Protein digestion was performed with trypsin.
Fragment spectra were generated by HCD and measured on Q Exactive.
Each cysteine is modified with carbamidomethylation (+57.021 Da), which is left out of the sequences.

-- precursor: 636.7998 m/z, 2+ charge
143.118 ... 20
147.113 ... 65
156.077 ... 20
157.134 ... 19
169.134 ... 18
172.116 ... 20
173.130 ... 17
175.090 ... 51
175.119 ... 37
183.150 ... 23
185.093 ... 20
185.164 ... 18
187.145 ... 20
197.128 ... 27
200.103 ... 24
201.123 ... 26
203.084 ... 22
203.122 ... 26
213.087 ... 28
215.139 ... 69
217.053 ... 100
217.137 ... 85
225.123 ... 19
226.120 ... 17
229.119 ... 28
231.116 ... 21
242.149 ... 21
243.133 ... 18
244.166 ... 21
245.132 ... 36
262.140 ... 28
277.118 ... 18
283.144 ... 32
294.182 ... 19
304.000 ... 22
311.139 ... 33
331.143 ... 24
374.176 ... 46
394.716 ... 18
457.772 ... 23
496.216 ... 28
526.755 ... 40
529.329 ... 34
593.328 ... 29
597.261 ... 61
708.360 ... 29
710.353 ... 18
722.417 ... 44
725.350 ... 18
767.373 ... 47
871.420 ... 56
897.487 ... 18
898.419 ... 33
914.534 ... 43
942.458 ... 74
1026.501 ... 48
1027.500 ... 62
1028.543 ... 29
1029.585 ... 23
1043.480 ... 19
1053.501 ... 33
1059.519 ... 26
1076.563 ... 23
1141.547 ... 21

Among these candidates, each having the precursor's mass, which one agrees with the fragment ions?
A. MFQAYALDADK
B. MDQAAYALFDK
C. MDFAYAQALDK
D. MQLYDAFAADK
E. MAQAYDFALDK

Option E: MAQAYDFALDK. Matched b and y ion counts: 3 for A, 4 for B, 3 for C, 3 for D and 9 for E.

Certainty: very high
Explained peaks: 147.113 y1 +K; 262.140 y2 +D; 593.328 y5 +FAL; 708.360 y6 +D; 871.420 y7 +Y; 942.458 y8 +A; 1141.547 y10 +AQ; 203.084 b2 +MA; 331.143 b3 +Q; 526.755 y9-H2O^2+; 175.090 a2